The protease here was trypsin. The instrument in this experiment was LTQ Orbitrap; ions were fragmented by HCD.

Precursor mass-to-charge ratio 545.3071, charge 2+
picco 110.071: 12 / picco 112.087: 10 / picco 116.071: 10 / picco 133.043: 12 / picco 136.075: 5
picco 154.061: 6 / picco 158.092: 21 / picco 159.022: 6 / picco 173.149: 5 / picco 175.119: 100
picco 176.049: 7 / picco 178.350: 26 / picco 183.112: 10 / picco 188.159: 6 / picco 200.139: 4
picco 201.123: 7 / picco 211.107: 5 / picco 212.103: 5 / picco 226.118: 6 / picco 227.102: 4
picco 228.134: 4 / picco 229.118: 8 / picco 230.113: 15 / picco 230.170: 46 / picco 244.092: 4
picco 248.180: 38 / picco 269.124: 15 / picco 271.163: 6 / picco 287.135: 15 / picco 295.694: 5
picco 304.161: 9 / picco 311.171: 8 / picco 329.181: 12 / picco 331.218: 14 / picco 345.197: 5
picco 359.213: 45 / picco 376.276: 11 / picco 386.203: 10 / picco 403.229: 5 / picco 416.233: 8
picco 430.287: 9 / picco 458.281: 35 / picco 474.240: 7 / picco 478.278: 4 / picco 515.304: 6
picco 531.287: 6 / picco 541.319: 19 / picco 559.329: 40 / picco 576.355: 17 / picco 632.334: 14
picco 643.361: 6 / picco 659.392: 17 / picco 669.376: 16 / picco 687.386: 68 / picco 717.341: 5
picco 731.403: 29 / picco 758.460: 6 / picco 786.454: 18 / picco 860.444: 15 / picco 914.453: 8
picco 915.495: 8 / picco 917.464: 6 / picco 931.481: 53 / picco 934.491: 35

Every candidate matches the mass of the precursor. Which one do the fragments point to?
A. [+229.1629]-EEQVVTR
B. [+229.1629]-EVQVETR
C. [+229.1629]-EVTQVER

Pick C, [+229.1629]-EVTQVER.

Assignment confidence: 99%
Explained peaks:
- 112.087: imm. R-NH3
- 158.092: y1-NH3
- 175.119: y1
- 183.112: int(VT-H2O)
- 200.139: int(QV-CO)
- 201.123: int(VT)
- 211.107: int(VE-H2O)
- 212.103: int(TQ-H2O)
- 228.134: int(QV)
- 229.118: int(VE)
- 230.113: int(TQ)
- 230.170: tag ion
- 287.135: y2-NH3
- 304.161: y2
- 311.171: int(VTQ-H2O)
- 329.181: int(VTQ)
- 331.218: a1
- 359.213: b1
- 386.203: y3-NH3
- 403.229: y3
- 430.287: a2
- 458.281: b2
- 531.287: y4
- 541.319: b3-H2O
- 559.329: b3
- 632.334: y5
- 659.392: a4
- 669.376: b4-H2O
- 687.386: b4
- 731.403: y6
- 758.460: a5
- 786.454: b5
- 915.495: b6